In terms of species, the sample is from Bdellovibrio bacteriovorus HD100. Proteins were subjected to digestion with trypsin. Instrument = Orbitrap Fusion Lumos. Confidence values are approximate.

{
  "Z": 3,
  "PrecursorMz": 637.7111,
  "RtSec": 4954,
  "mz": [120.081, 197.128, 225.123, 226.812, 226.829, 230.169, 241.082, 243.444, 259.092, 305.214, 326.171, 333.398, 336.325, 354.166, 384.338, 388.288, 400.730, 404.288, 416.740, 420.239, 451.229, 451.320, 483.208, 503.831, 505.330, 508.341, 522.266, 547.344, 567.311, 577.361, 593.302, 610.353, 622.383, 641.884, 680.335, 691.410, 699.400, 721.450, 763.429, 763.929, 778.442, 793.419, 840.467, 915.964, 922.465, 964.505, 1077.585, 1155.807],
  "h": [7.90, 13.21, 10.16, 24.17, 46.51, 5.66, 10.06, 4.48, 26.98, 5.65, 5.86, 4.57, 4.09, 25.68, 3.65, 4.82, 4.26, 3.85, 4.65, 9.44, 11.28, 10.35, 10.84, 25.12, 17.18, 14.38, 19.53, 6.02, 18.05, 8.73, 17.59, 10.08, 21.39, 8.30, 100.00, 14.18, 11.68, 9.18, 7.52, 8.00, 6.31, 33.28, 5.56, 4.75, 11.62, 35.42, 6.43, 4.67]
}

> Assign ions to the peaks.
451.32	y1
508.34	y2
622.38	y3
721.45	y4
505.33	b2
691.41	b3
778.44	b4
964.51	b6
1077.59	b7
305.21	whole tag

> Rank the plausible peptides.
(+304.21)-TVWSADLLVNGK(+304.21), probability 99%